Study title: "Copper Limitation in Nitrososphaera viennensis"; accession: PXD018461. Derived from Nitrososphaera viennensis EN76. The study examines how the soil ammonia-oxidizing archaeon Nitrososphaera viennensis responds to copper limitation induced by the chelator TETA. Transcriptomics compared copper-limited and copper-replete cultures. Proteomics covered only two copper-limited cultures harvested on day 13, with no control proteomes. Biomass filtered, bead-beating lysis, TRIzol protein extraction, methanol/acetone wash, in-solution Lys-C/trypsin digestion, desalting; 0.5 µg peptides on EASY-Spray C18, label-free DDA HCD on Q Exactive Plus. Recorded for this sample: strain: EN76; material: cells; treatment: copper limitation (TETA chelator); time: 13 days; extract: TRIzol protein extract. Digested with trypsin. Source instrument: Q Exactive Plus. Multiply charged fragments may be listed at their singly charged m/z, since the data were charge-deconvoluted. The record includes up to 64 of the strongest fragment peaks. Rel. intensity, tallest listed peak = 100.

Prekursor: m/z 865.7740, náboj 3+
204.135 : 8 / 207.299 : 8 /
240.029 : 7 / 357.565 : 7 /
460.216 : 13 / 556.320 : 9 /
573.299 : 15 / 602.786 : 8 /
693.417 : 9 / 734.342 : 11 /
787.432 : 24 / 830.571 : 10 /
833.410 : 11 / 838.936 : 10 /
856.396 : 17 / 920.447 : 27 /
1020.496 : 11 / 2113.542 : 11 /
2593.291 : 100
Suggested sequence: RSTDITIKGSPGSFEVSVGTGEWGK - 0.90
Mods: none
Elemental formula: C113H179N31O39
Precursor mass error: +1.0 ppm
Matched intensity: 34%
Protein match: Zinc-ribbon domain-containing protein (NVIE_018880, A0A060HRI8)
Taxon: Nitrososphaera viennensis
Order not shown by the fragments: R1-D4, T6-I7, K8-V16, G19-W23, G24-K25
Ions assigned:
204.135 y2
460.216 b4
573.299 b5
734.342 y7
787.432 b7
833.410 y8
920.447 y9